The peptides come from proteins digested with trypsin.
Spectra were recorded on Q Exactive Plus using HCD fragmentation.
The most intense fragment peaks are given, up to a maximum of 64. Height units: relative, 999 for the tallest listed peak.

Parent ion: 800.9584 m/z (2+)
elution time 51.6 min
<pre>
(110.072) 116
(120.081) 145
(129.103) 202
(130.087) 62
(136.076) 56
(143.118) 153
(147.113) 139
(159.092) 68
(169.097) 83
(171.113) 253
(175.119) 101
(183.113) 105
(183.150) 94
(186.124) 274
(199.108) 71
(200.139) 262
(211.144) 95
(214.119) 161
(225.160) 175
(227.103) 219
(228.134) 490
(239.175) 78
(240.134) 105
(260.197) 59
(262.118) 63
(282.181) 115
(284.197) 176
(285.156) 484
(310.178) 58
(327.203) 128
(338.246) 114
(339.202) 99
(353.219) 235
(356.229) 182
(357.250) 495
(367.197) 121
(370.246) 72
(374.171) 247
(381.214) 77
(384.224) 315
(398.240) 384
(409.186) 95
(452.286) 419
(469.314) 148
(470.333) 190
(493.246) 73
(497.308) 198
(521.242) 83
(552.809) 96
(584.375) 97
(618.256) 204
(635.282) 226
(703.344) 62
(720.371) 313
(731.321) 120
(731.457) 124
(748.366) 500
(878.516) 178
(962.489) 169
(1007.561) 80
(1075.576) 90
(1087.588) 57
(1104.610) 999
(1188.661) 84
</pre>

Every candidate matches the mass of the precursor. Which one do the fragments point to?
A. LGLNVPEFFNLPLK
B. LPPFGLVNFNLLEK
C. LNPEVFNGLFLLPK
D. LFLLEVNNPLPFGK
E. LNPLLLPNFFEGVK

Answer: A

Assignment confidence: 99%
Ions assigned:
m/z 147.11: y1
m/z 260.20: y2
m/z 357.25: y3
m/z 470.33: y4
m/z 584.38: y5
m/z 878.52: y7
m/z 1007.56: y8
m/z 1104.61: y9
m/z 552.81: y9 2+
m/z 171.11: b2
m/z 284.20: b3
m/z 398.24: b4
m/z 497.31: b5
m/z 129.10: y1-H2O
m/z 130.09: y1-NH3
m/z 1087.59: y9-NH3
m/z 381.21: b4-NH3
m/z 143.12: a2
m/z 370.25: a4
m/z 469.31: a5
m/z 285.16: internal GLN
m/z 327.20: internal LNV
m/z 374.17: internal PEF
m/z 384.22: internal GLNV
m/z 409.19: internal FFN
m/z 521.24: internal PEFF
m/z 635.28: internal PEFFN
m/z 748.37: internal PEFFNL
m/z 120.08: imm. F